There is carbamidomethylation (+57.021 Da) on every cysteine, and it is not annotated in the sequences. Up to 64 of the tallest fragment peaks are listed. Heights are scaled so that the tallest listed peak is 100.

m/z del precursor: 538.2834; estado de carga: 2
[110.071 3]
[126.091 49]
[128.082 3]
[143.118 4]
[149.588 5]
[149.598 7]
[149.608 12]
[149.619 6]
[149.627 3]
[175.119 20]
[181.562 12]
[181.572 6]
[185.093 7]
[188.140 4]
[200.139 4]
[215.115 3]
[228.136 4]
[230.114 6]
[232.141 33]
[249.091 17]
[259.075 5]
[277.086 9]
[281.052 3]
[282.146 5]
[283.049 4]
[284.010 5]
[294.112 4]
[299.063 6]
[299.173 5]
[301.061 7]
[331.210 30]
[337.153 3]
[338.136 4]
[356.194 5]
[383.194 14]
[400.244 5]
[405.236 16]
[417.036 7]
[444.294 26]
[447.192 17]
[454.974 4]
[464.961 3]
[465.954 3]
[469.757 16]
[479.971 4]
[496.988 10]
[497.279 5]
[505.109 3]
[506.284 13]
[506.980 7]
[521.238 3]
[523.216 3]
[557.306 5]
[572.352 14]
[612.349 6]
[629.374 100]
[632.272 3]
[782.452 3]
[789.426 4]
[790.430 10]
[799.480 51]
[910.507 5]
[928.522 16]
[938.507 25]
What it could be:
1. M[Oxidation]EK[Acetyl]GQIVGR: 99%
Molecular formula: C44H78N14O15S | Error: +2.8 ppm | Protein's organism: Saccharomyces cerevisiae | Stretches of unproven order: none
Matched peaks:
mz,ion
126.091,immonium K(ac)-NH3
143.118,immonium K(ac)
175.119,y1
200.139,int. K[Acetyl]G-CO
215.115,y2-NH3
228.136,int. K[Acetyl]G
232.141,y2
249.091,a2
259.075,b2-H2O
277.086,b2
299.173,int. GQI
331.210,y3
356.194,int. K[Acetyl]GQ
383.194,b3-CH4SO
400.244,y7^2
444.294,y4
447.192,b3
506.284,parent-CH4SO^2
572.352,y5
612.349,y6-NH3
629.374,y6
632.272,b5
782.452,y7-NH3
799.480,y7
910.507,y8-H2O
928.522,y8

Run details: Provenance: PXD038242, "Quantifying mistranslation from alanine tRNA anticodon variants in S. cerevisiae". This one is from Saccharomyces cerevisiae. Experimental condition: material: cells; medium: medium lacking leucine and uracil. The sample was digested using trypsin. Spectra from Orbitrap Eclipse, fragmentation method HCD.